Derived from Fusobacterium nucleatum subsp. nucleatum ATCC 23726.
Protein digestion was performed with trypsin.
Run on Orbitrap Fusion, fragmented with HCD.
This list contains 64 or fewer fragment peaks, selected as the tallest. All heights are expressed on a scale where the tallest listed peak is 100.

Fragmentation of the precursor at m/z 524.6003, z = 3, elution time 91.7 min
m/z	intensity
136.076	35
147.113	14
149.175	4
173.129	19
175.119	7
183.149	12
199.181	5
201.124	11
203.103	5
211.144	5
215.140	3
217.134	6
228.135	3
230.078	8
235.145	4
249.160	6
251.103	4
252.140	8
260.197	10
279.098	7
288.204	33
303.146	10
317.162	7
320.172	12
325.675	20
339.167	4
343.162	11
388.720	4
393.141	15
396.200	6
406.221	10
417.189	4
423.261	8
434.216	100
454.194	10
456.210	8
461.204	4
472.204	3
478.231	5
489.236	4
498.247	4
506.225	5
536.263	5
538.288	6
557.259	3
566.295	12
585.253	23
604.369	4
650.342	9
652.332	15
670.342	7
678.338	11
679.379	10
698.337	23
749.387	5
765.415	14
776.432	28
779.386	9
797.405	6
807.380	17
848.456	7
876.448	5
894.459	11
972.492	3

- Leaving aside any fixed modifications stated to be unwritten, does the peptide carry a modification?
  Negative.

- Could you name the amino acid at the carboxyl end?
  Lysine [K].

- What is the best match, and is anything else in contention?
  YRNPFELNDYIK
Chance of being right: 99%
Alternative assignments: n/a

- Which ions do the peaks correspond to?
  147.113	y1
260.197	y2
423.261	y3
538.288	y4
652.332	y5
765.415	y6
894.459	y7
320.172	b2
434.216	b3
678.338	b5
807.380	b6
876.448	y7-H2O
303.146	b2-NH3
417.189	b3-NH3
406.221	a3
650.342	a5
779.386	a6
228.135	int(LN)
230.078	int(ND)
251.103	int(DY-CO)
279.098	int(DY)
343.162	int(LND)
393.141	int(NDY)
472.204	int(ELND)
506.225	int(LNDY)
136.076	Imm-Y